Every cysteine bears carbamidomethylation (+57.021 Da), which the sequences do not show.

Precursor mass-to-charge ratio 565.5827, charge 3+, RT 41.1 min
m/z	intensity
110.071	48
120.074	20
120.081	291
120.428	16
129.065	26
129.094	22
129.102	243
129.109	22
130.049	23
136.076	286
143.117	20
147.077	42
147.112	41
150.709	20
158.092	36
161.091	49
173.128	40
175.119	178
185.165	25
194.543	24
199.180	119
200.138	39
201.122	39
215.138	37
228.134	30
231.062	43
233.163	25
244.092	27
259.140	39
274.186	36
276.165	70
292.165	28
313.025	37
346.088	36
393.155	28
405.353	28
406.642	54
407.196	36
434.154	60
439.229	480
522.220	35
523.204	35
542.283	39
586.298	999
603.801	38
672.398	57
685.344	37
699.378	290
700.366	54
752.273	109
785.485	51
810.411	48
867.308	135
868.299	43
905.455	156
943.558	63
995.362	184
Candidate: YKDDDDDQLFYTR via the M+1 peak, 0.90
Chemical formula: C74H104N18O28; Share of listed intensity explained: 66%; Source protein: Multifunctional procollagen lysine hydroxylase and glycosyltransferase LH3 (PLOD3, O60568); Location: 185-197; Species: Homo sapiens; Residues the ladder does not order: Y1-K2
Labelled peaks:
m/z 120.081: Imm-F
m/z 136.076: Imm-Y
m/z 158.092: y1-NH3
m/z 175.119: y1
m/z 231.062: internal-DD
m/z 244.092: internal-DQ
m/z 259.140: y2-NH3
m/z 276.165: y2
m/z 292.165: b2
m/z 346.088: internal-DDD
m/z 407.196: b3
m/z 434.154: b7(2+)
m/z 439.229: y3
m/z 522.220: b4
m/z 586.298: y4
m/z 699.378: y5
m/z 752.273: b6
m/z 810.411: y6-NH3
m/z 867.308: b7
m/z 995.362: b8

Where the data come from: Material from Homo sapiens was analysed. Digestion protease: trypsin. Spectra were acquired by HCD fragmentation.